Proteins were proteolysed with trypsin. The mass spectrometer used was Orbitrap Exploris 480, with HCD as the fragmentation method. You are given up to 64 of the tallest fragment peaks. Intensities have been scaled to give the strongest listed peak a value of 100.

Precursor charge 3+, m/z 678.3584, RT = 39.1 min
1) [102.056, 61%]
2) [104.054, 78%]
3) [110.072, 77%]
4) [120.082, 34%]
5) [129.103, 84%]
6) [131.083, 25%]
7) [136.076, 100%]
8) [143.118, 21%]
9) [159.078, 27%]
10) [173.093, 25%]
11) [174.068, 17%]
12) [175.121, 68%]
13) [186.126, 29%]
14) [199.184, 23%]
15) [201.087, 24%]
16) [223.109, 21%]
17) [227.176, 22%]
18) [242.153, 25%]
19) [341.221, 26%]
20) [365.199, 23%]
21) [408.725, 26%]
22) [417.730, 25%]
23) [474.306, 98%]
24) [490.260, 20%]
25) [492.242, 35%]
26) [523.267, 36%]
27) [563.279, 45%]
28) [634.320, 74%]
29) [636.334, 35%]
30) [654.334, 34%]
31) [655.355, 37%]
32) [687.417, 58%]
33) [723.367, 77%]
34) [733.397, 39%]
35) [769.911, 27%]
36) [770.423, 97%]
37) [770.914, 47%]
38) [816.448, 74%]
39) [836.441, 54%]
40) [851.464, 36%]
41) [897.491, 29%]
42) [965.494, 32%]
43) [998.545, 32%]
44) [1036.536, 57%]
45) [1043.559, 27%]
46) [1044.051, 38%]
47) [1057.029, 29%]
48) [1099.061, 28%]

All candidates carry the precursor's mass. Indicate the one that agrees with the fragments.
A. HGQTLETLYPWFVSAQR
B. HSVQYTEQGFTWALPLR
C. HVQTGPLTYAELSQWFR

The answer is C. Compare the matched b and y ions: 1 for A, 1 for B and 10 for C.

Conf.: highly likely, 90%
Ions assigned: 136.076 (imm. Y), 110.072 (imm. H), 723.367 (y5), 816.448 (b8-H2O), 175.121 (y1), 102.056 (imm. E), 1036.536 (y8), 836.441 (y6), 733.397 (b7), 523.267 (b5), 636.334 (y4), 120.082 (imm. F), 965.494 (y7), 408.725 (b8-H2O 2+), 417.730 (b8 2+), 365.199 (b3), 490.260 (b9-H2O 2+)